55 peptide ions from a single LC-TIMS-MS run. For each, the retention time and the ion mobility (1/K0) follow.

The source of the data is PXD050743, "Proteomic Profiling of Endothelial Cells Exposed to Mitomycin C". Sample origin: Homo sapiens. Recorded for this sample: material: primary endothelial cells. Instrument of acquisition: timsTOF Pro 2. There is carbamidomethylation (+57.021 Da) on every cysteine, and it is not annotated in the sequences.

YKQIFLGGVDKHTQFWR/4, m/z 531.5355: 33.2 min, 1/K0 0.845
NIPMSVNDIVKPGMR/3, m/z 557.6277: 37.3 min, 1/K0 0.830
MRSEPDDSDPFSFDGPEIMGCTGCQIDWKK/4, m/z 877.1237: 49.0 min, 1/K0 1.025
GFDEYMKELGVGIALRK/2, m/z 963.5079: 51.2 min, 1/K0 1.177
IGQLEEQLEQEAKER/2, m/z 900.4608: 27.2 min, 1/K0 1.144
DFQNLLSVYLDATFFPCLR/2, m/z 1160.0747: 64.2 min, 1/K0 1.251
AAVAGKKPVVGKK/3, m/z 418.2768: 5.7 min, 1/K0 0.756
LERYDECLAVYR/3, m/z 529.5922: 23.8 min, 1/K0 0.812
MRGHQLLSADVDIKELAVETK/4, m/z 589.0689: 36.4 min, 1/K0 0.893
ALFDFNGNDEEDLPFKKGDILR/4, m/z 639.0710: 51.5 min, 1/K0 0.878
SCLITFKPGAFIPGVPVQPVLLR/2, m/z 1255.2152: 60.7 min, 1/K0 1.334
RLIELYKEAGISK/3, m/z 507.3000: 23.9 min, 1/K0 0.814
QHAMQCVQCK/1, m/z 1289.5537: 6.7 min, 1/K0 1.536
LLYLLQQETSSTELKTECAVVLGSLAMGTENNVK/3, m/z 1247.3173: 60.1 min, 1/K0 1.372
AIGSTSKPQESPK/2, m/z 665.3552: 6.8 min, 1/K0 0.998
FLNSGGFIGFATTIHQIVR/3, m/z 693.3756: 58.5 min, 1/K0 0.896
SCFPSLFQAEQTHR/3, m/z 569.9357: 35.0 min, 1/K0 0.848
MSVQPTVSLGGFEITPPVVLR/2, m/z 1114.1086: 60.7 min, 1/K0 1.212
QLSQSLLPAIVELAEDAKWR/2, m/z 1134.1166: 61.9 min, 1/K0 1.378
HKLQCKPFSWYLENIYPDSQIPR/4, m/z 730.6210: 48.0 min, 1/K0 0.967
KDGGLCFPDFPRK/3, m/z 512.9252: 29.5 min, 1/K0 0.787
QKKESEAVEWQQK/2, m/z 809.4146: 8.8 min, 1/K0 1.014
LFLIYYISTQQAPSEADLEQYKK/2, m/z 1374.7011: 55.3 min, 1/K0 1.401
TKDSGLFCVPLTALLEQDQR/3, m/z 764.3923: 59.0 min, 1/K0 0.900
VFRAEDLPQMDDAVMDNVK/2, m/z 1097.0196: 40.9 min, 1/K0 1.213
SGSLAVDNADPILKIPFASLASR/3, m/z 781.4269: 58.5 min, 1/K0 0.917
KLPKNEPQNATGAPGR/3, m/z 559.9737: 7.3 min, 1/K0 0.849
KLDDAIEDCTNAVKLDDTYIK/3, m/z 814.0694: 35.9 min, 1/K0 0.927
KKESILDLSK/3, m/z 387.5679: 16.3 min, 1/K0 0.711
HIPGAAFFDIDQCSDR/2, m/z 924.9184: 40.8 min, 1/K0 1.088
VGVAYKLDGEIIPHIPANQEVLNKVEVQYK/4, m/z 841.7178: 49.3 min, 1/K0 1.054
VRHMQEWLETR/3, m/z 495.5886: 17.4 min, 1/K0 0.785
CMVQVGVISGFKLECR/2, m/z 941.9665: 45.3 min, 1/K0 1.210
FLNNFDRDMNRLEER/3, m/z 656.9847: 30.1 min, 1/K0 0.880
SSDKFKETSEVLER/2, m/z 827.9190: 15.0 min, 1/K0 1.087
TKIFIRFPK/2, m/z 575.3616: 26.0 min, 1/K0 0.883
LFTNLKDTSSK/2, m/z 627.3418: 15.8 min, 1/K0 0.944
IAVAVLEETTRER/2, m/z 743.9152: 27.6 min, 1/K0 1.040
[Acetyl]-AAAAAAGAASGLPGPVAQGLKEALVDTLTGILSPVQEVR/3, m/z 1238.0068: 64.3 min, 1/K0 1.349
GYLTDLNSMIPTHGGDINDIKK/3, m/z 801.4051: 43.4 min, 1/K0 0.953
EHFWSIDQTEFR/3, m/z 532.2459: 36.9 min, 1/K0 0.764
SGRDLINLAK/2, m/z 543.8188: 19.8 min, 1/K0 0.872
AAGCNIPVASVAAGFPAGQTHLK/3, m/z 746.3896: 39.3 min, 1/K0 1.018
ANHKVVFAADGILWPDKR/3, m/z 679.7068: 34.3 min, 1/K0 0.973
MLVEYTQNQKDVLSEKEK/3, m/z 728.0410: 20.9 min, 1/K0 0.959
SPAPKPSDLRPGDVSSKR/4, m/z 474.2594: 11.4 min, 1/K0 0.794
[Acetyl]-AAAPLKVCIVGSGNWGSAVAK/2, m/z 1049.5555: 49.9 min, 1/K0 1.205
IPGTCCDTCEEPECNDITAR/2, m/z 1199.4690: 19.2 min, 1/K0 1.190
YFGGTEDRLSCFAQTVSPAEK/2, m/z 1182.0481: 37.3 min, 1/K0 1.223
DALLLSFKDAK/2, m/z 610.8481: 35.8 min, 1/K0 0.937
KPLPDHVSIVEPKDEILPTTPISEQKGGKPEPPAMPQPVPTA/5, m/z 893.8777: 42.7 min, 1/K0 1.080
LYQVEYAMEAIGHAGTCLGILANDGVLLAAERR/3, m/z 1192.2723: 62.2 min, 1/K0 1.336
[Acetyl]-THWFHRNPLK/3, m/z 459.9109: 20.7 min, 1/K0 0.710
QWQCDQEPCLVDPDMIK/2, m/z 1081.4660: 42.3 min, 1/K0 1.164
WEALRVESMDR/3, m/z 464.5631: 26.2 min, 1/K0 0.741